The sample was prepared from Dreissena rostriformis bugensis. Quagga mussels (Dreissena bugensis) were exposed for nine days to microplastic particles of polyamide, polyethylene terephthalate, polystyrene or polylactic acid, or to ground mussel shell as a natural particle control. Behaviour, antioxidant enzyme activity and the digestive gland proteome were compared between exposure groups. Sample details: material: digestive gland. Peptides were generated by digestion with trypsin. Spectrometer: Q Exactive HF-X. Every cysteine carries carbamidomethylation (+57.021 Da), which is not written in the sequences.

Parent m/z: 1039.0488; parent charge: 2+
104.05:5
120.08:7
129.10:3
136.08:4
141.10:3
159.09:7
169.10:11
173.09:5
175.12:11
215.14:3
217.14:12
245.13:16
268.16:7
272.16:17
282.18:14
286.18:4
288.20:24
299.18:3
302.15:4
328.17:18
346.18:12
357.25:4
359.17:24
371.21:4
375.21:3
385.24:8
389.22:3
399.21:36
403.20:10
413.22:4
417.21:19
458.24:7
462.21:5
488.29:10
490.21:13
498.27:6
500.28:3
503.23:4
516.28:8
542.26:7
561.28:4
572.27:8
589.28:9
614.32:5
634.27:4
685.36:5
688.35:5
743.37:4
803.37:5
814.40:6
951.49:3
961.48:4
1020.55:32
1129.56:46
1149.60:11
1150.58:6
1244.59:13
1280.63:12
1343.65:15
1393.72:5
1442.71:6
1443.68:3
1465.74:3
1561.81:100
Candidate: MLTAVPALMEPIYMVEIR, probability 99%
PTMs: none
Error: +0.4 ppm
Bond coverage: 10 of 17
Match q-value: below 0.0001
Residues the ladder does not order: M1-L2, P6-A7, P11-E16
Annotated peaks:
104.05:5 <immonium M>
120.08:7 <?>
129.10:3 <?>
136.08:4 <immonium Y>
141.10:3 <int PA-CO>
159.09:7 <?>
169.10:11 <int PA>
173.09:5 <int TA>
175.12:11 <y_1>
215.14:3 <int LT>
217.14:12 <a_2>
245.13:16 <b_2>
268.16:7 <int AVP>
272.16:17 <int TAV>
282.18:14 <int PAL>
286.18:4 <int LTA>
288.20:24 <y_2>
299.18:3 <?>
302.15:4 <?>
328.17:18 <b_3-H2O>
346.18:12 <b_3>
357.25:4 <?>
359.17:24 <?>
371.21:4 <?>
375.21:3 <?>
385.24:8 <int LTAV>
389.22:3 <a_4>
399.21:36 <b_4-H2O>
403.20:10 <?>
413.22:4 <int PALM>
417.21:19 <b_4>
458.24:7 <?>
462.21:5 <?>
488.29:10 <a_5>
490.21:13 <?>
498.27:6 <b_5-H2O>
500.28:3 <?>
503.23:4 <?>
516.28:8 <b_5>
542.26:7 <int PALME>
561.28:4 <?>
572.27:8 <?>
589.28:9 <?>
614.32:5 <?>
634.27:4 <?>
685.36:5 <?>
688.35:5 <y_11-H2O(2+)>
743.37:4 <?>
803.37:5 <?>
814.40:6 <?>
951.49:3 <?>
961.48:4 <?>
1020.55:32 <y_8>
1129.56:46 <?>
1149.60:11 <y_9>
1150.58:6 <?>
1244.59:13 <?>
1280.63:12 <y_10>
1343.65:15 <?>
1393.72:5 <y_11>
1442.71:6 <?>
1443.68:3 <?>
1465.74:3 <?>
1561.81:100 <?>